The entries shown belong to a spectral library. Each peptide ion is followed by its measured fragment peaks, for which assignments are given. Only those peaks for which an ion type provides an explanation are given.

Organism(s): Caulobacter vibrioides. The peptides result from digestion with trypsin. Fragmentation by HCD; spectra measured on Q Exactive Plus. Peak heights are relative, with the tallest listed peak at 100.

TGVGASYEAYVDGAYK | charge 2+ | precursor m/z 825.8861
mz[129.102]=26 = y1-H2O,
mz[136.076]=44 = Imm-Y,
mz[147.112]=14 = y1,
mz[157.098]=15 = int(GV),
mz[159.076]=100 = b2,
mz[214.120]=16 = int(GVG),
mz[228.134]=56 = int(VGA),
mz[258.145]=15 = b3,
mz[297.156]=15 = b4-H2O,
mz[310.177]=43 = y2,
mz[315.165]=16 = b4,
mz[368.194]=18 = b5-H2O,
mz[438.235]=91 = y4,
mz[455.218]=14 = b6-H2O,
mz[553.260]=45 = y5,
mz[652.328]=68 = y6,
mz[815.394]=26 = y7,
mz[886.430]=67 = y8,
mz[1015.475]=60 = y9,
mz[1178.540]=54 = y10,
mz[1265.564]=100 = y11,
mz[1393.623]=70 = y13
ID confidence: 99%